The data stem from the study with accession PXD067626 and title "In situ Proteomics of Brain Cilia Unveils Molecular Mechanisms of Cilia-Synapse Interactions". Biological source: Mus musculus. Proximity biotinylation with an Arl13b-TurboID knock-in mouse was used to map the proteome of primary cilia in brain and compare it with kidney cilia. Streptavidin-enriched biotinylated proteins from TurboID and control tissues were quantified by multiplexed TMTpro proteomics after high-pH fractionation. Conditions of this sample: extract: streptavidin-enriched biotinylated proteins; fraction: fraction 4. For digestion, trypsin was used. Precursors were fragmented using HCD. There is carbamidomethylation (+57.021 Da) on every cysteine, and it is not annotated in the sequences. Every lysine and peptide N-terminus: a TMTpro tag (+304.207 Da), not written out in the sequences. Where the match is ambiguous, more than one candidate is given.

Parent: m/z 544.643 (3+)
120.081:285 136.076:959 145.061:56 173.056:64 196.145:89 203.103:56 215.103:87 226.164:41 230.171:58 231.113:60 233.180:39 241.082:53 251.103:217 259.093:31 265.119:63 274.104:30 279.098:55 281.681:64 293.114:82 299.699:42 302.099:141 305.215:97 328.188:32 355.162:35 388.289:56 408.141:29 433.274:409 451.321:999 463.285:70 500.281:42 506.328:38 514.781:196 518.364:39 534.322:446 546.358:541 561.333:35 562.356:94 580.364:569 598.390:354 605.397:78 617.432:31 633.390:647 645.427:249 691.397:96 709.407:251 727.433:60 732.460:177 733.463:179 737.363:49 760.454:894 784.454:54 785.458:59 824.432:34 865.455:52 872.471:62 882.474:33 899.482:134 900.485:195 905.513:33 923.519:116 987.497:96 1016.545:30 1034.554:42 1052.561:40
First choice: QLVDYEEK
Confidence: 0.99
Modifications: only the fixed ones; Molecular formula: C61[13C]14H120N12[15N]4O23; Intensity explained: 63%; Protein match: Vacuolar protein sorting-associated protein 53 homolog (Vps53, Q8CCB4); Position in protein: 294-301; Organism: Mus musculus
Peak identities: 136.076 [imm(Y)]; 215.103 [VD internal]; 226.164 [y1^2+]; 241.082 [EE-H2O internal]; 251.103 [DY-CO internal]; 259.093 [EE internal]; 265.119 [YE-CO internal]; 279.098 [DY internal]; 281.681 [y2-H2O^2+]; 293.114 [YE internal]; 305.215 [tag ion]; 328.188 [LVD internal]; 408.141 [DYE internal]; 433.274 [b1]; 451.321 [y1]; 518.364 [a2]; 546.358 [b2]; 562.356 [y2-H2O]; 580.364 [y2]; 617.432 [a3]; 645.427 [b3]; 691.397 [y3-H2O]; 709.407 [y3]; 732.460 [a4]; 760.454 [b4]; 872.471 [y4]; 905.513 [b5-H2O]; 923.519 [b5]; 987.497 [y5]; 1034.554 [b6-H2O]; 1052.561 [b6]